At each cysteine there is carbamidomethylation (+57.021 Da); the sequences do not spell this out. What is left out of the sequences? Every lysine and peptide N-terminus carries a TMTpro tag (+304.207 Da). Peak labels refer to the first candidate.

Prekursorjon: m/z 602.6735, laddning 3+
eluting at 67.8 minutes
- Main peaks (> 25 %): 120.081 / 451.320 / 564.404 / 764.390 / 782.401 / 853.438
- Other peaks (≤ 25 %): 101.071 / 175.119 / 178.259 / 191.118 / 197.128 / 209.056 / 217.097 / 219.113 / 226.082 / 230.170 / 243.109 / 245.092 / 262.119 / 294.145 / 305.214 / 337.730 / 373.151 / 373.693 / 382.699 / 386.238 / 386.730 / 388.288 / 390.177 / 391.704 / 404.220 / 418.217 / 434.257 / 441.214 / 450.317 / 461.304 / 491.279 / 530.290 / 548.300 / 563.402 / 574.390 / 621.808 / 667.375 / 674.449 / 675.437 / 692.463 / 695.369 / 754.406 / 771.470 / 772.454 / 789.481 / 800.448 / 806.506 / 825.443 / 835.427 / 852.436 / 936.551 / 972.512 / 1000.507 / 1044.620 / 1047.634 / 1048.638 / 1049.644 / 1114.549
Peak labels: y1 at 451.32; y2 at 564.40; y3 at 692.46; y4 at 806.51; b1 at 434.26; b2 at 491.28; b3 at 548.30; b4 at 695.37; b5 at 782.40; b6 at 853.44; b7 at 1000.51; b8 at 1114.55; y3-H2O at 674.45; y3-NH3 at 675.44; y4-NH3 at 789.48; y5-NH3 at 936.55; b3-H2O at 530.29; b5-H2O at 764.39; b6-H2O at 835.43; a4 at 667.38; a5 at 754.41; a6 at 825.44; a7 at 972.51; internal AF-CO at 191.12; internal AF at 219.11; internal NQ at 243.11; internal FN at 262.12; internal FNQ at 390.18; imm(Q) at 101.07; imm(F) at 120.08; tag ion at 305.21
Proposed peptides:
  EGGFSAFNQLK, almost certain
Explained intensity: 77% | Backbone bonds with an ion: 10 of 10 | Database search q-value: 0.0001 | From protein: Mitochondrial inner membrane m-AAA protease component paraplegin (Spg7, Q3ULF4) | Location: 281-291 | Species: Mus musculus | Observed mass: 1804.999 Da

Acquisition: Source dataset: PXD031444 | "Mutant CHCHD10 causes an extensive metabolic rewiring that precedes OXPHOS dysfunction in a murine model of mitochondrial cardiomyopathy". The sample was obtained from Mus musculus. Sample details: material: heart. enzyme=trypsin. For these measurements the instrument was Orbitrap Fusion Lumos and fragmentation was done by HCD.